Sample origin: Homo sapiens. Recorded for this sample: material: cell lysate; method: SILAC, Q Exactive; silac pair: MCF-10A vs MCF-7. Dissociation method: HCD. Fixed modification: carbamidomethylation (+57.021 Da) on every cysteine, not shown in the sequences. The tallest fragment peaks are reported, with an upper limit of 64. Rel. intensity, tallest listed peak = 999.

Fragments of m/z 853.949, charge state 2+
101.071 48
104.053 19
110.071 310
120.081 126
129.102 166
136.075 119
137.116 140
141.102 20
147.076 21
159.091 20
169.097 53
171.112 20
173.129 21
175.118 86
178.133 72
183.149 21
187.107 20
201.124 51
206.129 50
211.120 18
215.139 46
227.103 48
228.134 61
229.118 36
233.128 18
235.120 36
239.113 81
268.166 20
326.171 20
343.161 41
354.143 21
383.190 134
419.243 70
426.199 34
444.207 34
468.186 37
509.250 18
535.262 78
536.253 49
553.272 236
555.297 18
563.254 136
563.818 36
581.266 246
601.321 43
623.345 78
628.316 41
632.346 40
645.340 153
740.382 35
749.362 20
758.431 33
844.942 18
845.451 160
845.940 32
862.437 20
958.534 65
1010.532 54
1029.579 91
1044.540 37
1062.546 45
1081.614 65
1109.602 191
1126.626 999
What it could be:
1) LNDTHPALSIPELMR: 99%
Modifications: none | Chemical formula: C74H123N21O23S | Intensity explained: 72% | Bonds covered: 11 of 14 | Protein match: Glycogen phosphorylase, brain form (PYGB, P11216) | Position in protein: 338-352 | Taxon: Homo sapiens | Measured neutral mass: 1705.883 Da | Stretches of unproven order: L1-N2, P11-E12, L13-M14
What each peak is:
  104.05 imm. M
  110.07 imm. H
  141.10 internal-PA-CO
  169.10 internal-PA
  173.13 internal-LS-CO
  175.12 y1
  201.12 internal-LS
  211.12 internal-TH-CO
  227.10 internal-PE
  228.13 b2
  235.12 internal-HP
  239.11 internal-TH
  343.16 b3
  419.24 y3
  426.20 b4-H2O
  444.21 b4
  468.19 internal-NDTH
  553.27 a5
  555.30 y10-NH3++
  563.25 b5-H2O
  563.82 y10++
  581.27 b5
  623.35 y11-H2O++
  628.32 y5-NH3
  632.35 y11++
  645.34 y5
  740.38 y13++
  749.36 b7
  758.43 y6
  844.94 p-H2O++
  845.45 y7
  862.44 b8
  958.53 y8
  1029.58 y9
  1044.54 b10-H2O
  1062.55 b10
  1109.60 y10-NH3
  1126.63 y10